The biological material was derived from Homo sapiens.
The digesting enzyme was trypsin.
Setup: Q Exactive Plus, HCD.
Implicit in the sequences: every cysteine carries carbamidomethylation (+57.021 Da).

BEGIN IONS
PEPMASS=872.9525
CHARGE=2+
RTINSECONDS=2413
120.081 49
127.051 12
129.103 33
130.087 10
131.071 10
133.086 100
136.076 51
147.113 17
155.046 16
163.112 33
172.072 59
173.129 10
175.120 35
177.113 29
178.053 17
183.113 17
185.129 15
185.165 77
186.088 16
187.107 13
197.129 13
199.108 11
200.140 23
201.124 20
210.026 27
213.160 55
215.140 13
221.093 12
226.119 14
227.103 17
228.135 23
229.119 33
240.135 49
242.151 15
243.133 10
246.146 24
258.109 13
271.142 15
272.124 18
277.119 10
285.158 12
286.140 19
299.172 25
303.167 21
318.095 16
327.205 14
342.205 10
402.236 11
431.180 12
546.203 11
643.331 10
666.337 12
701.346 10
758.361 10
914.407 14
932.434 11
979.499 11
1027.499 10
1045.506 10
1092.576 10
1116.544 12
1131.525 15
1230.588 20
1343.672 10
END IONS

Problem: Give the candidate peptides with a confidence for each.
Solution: LVSDDLDSSLANLVGNL - very high

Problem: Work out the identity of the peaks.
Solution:
185.165: a2
213.160: b2
228.135: y2-H2O
229.119: y2-NH3
246.146: y2
271.142: VGN internal
285.158: y3-H2O
286.140: y3-NH3
299.172: LAN internal
303.167: y3
318.095: SDD internal
327.205: NLV internal
402.236: y4
431.180: SDDL internal
643.331: b6
758.361: b7
914.407: b9-H2O
1027.499: b10-H2O
1045.506: b10
1116.544: b11
1230.588: b12
1343.672: b13

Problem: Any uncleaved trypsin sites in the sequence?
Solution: None present.